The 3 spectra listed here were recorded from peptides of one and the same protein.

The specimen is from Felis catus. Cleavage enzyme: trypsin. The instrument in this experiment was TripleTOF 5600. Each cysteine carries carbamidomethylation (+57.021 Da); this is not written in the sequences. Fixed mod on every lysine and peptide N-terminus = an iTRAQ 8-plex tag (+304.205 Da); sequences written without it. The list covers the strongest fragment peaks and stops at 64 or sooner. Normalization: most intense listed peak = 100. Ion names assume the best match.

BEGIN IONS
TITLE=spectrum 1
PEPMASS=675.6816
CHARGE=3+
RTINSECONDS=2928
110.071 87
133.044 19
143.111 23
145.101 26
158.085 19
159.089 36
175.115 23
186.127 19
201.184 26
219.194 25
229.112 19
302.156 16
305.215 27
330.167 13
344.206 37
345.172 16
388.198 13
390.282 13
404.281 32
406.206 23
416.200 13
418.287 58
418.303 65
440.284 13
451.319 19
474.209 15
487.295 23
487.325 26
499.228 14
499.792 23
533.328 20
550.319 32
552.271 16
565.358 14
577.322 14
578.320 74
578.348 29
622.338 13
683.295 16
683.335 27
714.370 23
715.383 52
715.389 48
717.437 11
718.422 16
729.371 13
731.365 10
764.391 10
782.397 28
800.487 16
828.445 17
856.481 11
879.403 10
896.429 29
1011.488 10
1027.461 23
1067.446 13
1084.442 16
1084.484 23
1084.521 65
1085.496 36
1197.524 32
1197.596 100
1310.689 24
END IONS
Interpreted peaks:
mz,ion
1197.596,y10+
110.071,immonium H
578.320,b2+
418.303,b1+
715.389,b3+
896.429,y7+
782.397,y6+
305.215,cleaved tag
406.206,y3-NH3+
1027.461,y8+
499.792,b6++
1084.484,y9+
133.044,immonium C(cam)
302.156,int LGM
552.271,y4+
416.200,int LGMN
622.338,b8++
1067.446,y9-NH3+
879.403,y7-NH3+
Peptide call: LCHLLGMNVMEFTR (prob. 99%)

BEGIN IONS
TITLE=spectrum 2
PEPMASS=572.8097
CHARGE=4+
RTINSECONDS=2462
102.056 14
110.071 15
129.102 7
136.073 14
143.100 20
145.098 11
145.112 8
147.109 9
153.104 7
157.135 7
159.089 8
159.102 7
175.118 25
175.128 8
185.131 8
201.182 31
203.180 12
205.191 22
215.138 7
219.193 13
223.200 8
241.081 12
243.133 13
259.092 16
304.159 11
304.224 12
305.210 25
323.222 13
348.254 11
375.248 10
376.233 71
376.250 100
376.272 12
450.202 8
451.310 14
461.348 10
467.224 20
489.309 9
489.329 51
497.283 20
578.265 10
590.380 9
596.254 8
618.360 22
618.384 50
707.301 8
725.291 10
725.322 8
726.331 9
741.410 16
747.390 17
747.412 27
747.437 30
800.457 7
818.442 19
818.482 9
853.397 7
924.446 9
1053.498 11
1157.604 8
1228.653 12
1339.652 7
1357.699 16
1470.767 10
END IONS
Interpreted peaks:
mz,ion
376.250,b1+
489.329,b2+
618.384,b3+
747.412,b4+
305.210,cleaved tag
175.118,y1+
467.224,y3+
818.442,b5+
259.092,int EE
1357.699,y8+
136.073,immonium Y
243.133,int LE
1228.653,y7+
241.081,int EE-H2O
304.159,y2+
348.254,a1+
578.265,y4-H2O+
1470.767,y9+
590.380,a3+
1157.604,y6+
596.254,y4+
450.202,y3-NH3+
725.322,y5+
707.301,y5-H2O+
215.138,int LE-CO
1339.652,y8-H2O+
800.457,b5-H2O+
Peptide call: ALEEALEAKEEYER (prob. 99%)

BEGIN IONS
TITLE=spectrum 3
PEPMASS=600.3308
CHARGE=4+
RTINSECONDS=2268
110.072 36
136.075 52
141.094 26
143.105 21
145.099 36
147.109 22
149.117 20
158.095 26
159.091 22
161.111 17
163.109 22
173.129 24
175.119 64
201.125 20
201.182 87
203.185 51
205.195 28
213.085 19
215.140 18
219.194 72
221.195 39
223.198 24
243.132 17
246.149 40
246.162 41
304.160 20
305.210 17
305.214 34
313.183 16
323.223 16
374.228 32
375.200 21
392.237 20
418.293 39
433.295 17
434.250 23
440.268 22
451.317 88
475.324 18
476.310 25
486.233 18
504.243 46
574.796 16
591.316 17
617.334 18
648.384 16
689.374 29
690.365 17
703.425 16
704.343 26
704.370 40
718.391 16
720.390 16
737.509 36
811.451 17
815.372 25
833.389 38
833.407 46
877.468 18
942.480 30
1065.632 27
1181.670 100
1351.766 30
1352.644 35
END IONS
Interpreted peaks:
mz,ion
1181.670,b5+
175.119,y1+
833.407,y7+
504.243,y4+
704.370,y6+
737.509,b1+
305.214,cleaved tag
1351.766,b7+
158.095,y1-NH3+
476.310,b3++
375.200,y3+
617.334,y5+
486.233,y4-H2O+
718.391,b8-NH3++
Peptide call: KVDDDLGTIESLEEAR (prob. 99%)

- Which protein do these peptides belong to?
  Myosin heavy chain 10 (MYH10, A0ABI7Z1Y0).